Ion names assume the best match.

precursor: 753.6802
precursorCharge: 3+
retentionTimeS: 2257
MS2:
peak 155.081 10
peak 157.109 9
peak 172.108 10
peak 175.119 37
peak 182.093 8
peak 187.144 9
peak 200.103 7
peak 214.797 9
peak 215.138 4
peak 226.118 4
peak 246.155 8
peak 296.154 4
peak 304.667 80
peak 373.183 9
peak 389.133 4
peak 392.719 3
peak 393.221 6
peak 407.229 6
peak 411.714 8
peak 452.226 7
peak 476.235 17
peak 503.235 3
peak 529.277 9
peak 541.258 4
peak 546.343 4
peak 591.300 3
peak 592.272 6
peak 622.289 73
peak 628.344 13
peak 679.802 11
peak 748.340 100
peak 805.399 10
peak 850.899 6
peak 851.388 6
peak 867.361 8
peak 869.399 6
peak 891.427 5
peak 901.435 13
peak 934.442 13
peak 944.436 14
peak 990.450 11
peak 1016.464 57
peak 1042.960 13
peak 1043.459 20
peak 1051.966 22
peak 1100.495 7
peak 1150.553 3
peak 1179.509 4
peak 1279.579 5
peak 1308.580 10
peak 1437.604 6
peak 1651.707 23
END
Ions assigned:
304.67 y4++
622.29 y9++
1016.46 b10
175.12 y1
1651.71 b15
1051.97 y18++
1043.46 y18-NH3++
476.24 y7++
1042.96 b18++
628.34 b6
901.44 b9
934.44 y7-NH3
679.80 y10++
1308.58 b12
805.40 y6-NH3
529.28 b5
373.18 b3
157.11 y1-H2O
411.71 y6++
452.23 y3
1437.60 b13
296.15 y4-NH3++
389.13 int(SGED)
591.30 y4-NH3
Likeliest peptide: RSEGVVSGEDYEEVDRYNR
Confidence in the match: 99%
Other contenders: -
Modifications: none
Calculated monoisotopic mass: 2258.0200 Da
Protein match: E3 ubiquitin-protein ligase ZNF598 (Znf598, Q80YR4)
Residues: 294-312
Precursor neutral mass: 2258.019 Da
Order not fixed by the main ion series: S2-E3, G4-V5, S7-E9, Y11-E12, V14-D15, Y17-N18

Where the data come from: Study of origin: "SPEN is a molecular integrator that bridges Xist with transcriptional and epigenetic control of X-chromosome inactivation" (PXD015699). Taxon: Mus musculus. Conditions of this sample: material: nuclear extract; extract: GFP-trap immunoprecipitate. The protease used was trypsin. Instrument = Q Exactive HF-X; fragmentation = HCD.